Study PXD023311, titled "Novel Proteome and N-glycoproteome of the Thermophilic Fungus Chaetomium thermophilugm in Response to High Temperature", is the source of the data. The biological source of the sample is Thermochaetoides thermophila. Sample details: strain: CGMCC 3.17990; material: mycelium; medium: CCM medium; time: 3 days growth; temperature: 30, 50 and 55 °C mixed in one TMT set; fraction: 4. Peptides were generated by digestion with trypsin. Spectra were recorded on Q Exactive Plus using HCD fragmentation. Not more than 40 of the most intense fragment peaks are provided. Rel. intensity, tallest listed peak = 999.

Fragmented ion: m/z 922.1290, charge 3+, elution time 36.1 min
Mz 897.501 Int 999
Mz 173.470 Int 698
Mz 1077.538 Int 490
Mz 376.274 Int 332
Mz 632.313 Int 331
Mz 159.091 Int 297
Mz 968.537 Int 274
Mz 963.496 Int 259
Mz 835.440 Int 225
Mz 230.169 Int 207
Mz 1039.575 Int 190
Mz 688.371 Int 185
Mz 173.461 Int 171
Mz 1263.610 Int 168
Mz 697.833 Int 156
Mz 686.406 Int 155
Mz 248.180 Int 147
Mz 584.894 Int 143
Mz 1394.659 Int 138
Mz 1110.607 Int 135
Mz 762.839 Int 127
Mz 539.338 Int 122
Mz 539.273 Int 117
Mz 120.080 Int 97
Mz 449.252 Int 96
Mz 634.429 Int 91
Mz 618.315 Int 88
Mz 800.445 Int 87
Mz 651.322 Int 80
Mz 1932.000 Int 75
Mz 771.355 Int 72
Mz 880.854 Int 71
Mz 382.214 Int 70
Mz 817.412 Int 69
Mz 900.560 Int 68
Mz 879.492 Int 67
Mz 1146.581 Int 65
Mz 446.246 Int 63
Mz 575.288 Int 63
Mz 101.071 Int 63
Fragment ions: [(376.274, "y1"), (539.338, "y2"), (686.406, "y3"), (800.445, "y4"), (897.501, "y5"), (449.252, "y5^2"), (968.537, "y6"), (1039.575, "y7"), (1110.607, "y8"), (446.246, "b2"), (575.288, "b3"), (688.371, "b4"), (835.440, "b5"), (963.496, "b6"), (1077.538, "b7"), (1263.610, "b8"), (1394.659, "b9"), (101.071, "Imm-Q"), (120.080, "Imm-F"), (159.091, "Imm-W"), (230.169, "intact tag")]
Best match: (+229.16)-TDELFQNWMM(+15.99)LAAAPNFYK(+229.16)
Confidence: 0.98
Calculated mass: 2763.3806 Da
Mass error: -5.6 ppm
Share of listed intensity explained: 63%
Bond coverage: 16 of 18
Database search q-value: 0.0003
From protein: Phospholipid-transporting ATPase accessory subunit CDC50 (CDC50, G0SDN0)
Residues: 291-309
Observed mass: 2763.365 Da
Order taken from the database: T1-D2, M10-L11